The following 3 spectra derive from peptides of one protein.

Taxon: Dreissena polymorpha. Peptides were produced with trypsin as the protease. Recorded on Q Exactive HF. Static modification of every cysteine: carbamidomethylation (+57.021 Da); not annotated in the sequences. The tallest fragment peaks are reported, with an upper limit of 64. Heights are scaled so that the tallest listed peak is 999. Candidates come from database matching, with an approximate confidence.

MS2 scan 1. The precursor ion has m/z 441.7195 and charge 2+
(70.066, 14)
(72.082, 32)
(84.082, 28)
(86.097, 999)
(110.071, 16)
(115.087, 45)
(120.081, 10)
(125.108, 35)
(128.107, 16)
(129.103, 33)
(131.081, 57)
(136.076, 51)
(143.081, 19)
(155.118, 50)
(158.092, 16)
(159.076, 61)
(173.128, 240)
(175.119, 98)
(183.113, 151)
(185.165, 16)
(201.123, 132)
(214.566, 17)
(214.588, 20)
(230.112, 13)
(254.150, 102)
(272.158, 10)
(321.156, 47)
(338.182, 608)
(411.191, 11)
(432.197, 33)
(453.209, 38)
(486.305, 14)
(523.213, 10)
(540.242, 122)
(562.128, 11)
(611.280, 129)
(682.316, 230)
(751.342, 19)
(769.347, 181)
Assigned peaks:
  86.097 L/I immonium
  338.182 y2
  173.128 a2
  682.316 y6
  769.347 y7
  183.113 b2-18
  201.123 b2
  611.280 y5
  540.242 y4
  254.150 b3-18
  175.119 y1
  159.076 internal-SA
  131.081 internal-SA-28
  136.076 Y immonium
  321.156 y2-17
  115.087 internal-AA-28
  453.209 y3
  751.342 y7-18
  143.081 internal-AA
  158.092 y1-17
  230.112 internal-SAA
  272.158 b3
  523.213 y4-17
Plausible peptides: {"LSAASDYR": "firm, 99%"}

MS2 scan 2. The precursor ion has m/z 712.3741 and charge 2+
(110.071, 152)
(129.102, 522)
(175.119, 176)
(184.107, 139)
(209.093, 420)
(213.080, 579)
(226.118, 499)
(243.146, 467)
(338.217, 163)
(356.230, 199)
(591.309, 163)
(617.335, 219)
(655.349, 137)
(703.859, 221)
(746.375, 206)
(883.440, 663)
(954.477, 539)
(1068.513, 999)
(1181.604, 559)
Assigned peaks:
  1068.513 y9
  883.440 y7
  1181.604 y10
  954.477 y8
  226.118 b2-17
  243.146 b2
  703.859 prec-17^2
  617.335 y5
  746.375 y6
  356.230 b3
  175.119 y1
  338.217 b3-18
  591.309 y10^2
  110.071 H immonium
  655.349 y11^2
Plausible peptides: {"NKLNAHESQLNR": "firm, 99%"}

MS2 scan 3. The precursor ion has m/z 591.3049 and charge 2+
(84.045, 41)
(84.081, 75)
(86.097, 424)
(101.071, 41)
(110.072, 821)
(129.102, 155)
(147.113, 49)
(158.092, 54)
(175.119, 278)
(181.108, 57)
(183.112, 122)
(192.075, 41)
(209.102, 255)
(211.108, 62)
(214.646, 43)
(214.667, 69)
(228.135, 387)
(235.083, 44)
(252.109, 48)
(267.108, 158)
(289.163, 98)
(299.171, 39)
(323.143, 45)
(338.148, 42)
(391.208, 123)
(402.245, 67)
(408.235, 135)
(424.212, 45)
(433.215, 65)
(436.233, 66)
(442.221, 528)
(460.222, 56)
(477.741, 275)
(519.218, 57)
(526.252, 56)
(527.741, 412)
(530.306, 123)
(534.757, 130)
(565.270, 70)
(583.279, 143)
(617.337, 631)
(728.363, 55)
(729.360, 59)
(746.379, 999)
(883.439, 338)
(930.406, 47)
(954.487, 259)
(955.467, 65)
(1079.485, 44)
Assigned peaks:
  746.379 y6
  110.072 H immonium
  617.337 y5
  442.221 y7^2
  86.097 L/I immonium
  228.135 b2
  883.439 y7
  175.119 y1
  477.741 y8^2
  954.487 y8
  209.102 internal-AH
  267.108 internal-HE
  408.235 a4
  534.757 y9^2
  530.306 y4
  289.163 y2
  565.270 b5
  402.245 y3
  436.233 b4
  433.215 y7-18^2
  211.108 b2-17
  729.360 y6-17
  181.108 internal-AH-28
  526.252 y9-17^2
  728.363 y6-18
  158.092 y1-17
  338.148 internal-AHE
  101.071 Q immonium
  84.045 E-18 immonium
  299.171 b3
Plausible peptides: {"LNAHESQLNR": "firm, 99%"}

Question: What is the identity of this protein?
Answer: Fibrinogen C-terminal domain-containing protein (DPMN_186126, A0A9D4DLQ6).

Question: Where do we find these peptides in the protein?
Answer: NKLNAHESQLNR (93-104), LNAHESQLNR (95-104), LSAASDYR (556-563).

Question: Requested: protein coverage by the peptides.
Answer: Coverage by residue: 20 of 658 (3%).